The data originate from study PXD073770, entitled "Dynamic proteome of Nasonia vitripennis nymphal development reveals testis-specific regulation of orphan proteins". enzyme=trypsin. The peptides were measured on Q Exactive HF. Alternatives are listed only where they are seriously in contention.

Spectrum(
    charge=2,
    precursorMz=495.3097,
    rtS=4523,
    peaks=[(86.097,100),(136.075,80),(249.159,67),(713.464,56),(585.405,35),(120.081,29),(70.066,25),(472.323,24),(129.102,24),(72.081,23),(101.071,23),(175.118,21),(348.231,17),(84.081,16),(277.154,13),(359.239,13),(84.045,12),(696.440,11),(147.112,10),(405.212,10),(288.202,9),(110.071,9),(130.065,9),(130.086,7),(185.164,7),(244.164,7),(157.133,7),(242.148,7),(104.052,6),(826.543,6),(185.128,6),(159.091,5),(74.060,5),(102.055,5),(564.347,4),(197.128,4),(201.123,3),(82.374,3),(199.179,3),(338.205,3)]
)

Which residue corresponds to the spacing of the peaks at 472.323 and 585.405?
Here the gap is 113.082, a match for leucine or isoleucine (L/I) with its residue mass of 113.084.

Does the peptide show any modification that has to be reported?
No.

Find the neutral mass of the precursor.
988.605 Da [(m/z − 1.00728) × 2].

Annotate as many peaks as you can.
175.118: y1, 288.202: y2, 359.239: y3, 472.323: y4, 585.405: y5, 713.464: y6, 826.543: y7, 277.154: b2, 405.212: b3, 696.440: y6-17, 249.159: a2, 157.133: int(LA-28), 185.128: int(LA), 242.148: int(LQ), 84.045: imm(Q-17), 86.097: imm(L/I), 101.071: imm(Q), 136.075: imm(Y)

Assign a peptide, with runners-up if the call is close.
YLQLLALR
Conf.: 99%
Close rivals: -

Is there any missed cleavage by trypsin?
Zero missed sites.

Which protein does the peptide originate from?
Brahma (A0A7M7H7W3), residues 998 to 1005 (shared; other genes: 1).

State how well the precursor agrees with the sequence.
The calculated m/z is 495.3108, so the error is -2.1 ppm.